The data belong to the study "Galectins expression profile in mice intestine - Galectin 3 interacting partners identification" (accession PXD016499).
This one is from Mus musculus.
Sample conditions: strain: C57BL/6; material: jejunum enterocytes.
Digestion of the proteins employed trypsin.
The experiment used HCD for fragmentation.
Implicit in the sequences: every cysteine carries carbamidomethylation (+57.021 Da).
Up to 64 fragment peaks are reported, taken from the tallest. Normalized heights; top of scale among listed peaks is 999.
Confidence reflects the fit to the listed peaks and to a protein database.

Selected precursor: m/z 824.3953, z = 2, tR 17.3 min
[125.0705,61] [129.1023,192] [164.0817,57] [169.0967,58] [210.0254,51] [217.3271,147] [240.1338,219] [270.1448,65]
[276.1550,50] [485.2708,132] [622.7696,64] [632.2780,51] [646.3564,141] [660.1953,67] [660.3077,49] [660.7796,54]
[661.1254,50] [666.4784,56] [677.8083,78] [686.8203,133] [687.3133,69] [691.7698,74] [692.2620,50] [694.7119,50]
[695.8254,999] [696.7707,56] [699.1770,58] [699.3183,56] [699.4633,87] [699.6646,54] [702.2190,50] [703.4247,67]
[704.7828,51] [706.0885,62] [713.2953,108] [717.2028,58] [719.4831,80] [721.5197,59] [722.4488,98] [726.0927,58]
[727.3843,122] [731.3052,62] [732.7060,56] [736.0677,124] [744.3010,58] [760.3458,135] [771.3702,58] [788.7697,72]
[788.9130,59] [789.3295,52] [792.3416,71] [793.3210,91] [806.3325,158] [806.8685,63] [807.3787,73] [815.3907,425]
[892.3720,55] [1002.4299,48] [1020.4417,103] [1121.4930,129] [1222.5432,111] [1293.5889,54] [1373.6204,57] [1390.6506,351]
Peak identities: 276.1550 = y2 | 646.3564 = y5 | 1020.4417 = y9 | 1121.4930 = y10 | 1222.5432 = y11 | 1293.5889 = y12 | 1390.6506 = y13 | 695.8254 = y13^2+ | 1002.4299 = b10 | 686.8203 = b13^2+ | 129.1023 = y1-H2O | 1373.6204 = y13-NH3 | 687.3133 = y13-NH3^2+ | 240.1338 = b2-H2O | 677.8083 = b13-H2O^2+ | 815.3907 = precursor-H2O^2+ | 169.0967 = internal PA | 270.1448 = internal PAT
Proposed sequence: EKPATTGSDDVRDEK - 98%
PTMs: none | Elemental formula: C66H110N20O29 | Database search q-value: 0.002 | Protein match: Glucose-6-phosphate 1-dehydrogenase X (G6pdx, Q00612) | Protein positions: 274-288 | Order not shown by the fragments: E1-K2, G7-D10, V11-D13, E14-K15